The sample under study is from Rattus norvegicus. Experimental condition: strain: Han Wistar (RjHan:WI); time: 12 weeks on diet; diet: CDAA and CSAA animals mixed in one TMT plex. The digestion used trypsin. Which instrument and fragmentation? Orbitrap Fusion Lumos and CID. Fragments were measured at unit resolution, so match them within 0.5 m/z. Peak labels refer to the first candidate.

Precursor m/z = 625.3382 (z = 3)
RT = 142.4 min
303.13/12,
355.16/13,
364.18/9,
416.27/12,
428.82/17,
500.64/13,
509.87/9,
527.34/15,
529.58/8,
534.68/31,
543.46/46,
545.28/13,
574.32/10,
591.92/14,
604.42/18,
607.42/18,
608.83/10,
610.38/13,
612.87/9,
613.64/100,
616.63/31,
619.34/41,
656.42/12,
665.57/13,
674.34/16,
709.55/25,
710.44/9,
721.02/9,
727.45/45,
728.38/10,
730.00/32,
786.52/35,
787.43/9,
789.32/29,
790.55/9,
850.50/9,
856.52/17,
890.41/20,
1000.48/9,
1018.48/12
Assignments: 303.13 [y2 +QR], 416.27 [y3 +L], 545.28 [y4 +E], 674.34 [y5 +E], 789.32 [y6 +D], 890.41 [y7 +T], 1018.48 [y8 +Q], 509.87 [y8^2+], 574.32 [y9^2+ +E], 527.34 [b3 +[TMT6plex]-VVV], 727.45 [b5 +TV], 856.52 [b6 +E], 543.46 [b8^2+ +QT], 730.00 [b11^2+ +DEE], 786.52 [b12^2+ +L], 850.50 [b13^2+ +Q], 1000.48 [y8-18], 610.38 [b4-18], 709.55 [b5-18], 591.92 [b9-18^2+], 721.02 [b11-18^2+], 619.34 [prec-18^3+], 710.44 [b5-18 M+1], 728.38 [b5 M+1]
Proposed peptide: [TMT6plex]-VVVTVEQTDEELQR (0.99)
Modifications: a TMT 6/10/11-plex tag on the N-terminus | Chemical formula: C77[13C]4H137N20[15N]O29 | Error: -3.6 ppm | Intensity explained: 59% | Bond coverage: 10 of 13 | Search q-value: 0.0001 | Protein match: Serine palmitoyltransferase 1 (Sptlc1, D4A2H2) | Location: 446-459 | Protein's organism: Rattus norvegicus